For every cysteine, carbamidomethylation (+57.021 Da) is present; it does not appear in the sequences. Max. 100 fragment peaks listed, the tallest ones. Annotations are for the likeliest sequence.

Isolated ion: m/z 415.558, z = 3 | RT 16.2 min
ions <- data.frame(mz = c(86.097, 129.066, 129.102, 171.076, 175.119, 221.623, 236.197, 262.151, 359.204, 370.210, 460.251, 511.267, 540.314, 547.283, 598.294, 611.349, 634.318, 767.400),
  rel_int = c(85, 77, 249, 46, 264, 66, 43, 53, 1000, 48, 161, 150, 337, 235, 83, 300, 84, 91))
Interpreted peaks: 175.119 is y1+; 262.151 is y2+; 359.204 is y3+; 460.251 is y4+; 547.283 is y5+; 634.318 is y6+; 370.210 is b4+; 540.314 is b6+; 611.349 is b7+; 221.623 is y4-H2O++; 767.400 is b9-H2O+; 129.066 is internal-GA; 86.097 is immonium L/I
Proposed peptides: {"KPGSIGASSTPSR": "99%"}
PTMs: none; Chemical formula: C51H89N17O19; Matched intensity: 83%; Backbone bonds with an ion: 8 of 12; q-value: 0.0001

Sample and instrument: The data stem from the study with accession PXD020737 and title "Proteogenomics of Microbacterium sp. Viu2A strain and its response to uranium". The origin of the sample is Microbacterium sp. The sample was digested using trypsin. Spectra were acquired on Q Exactive HF.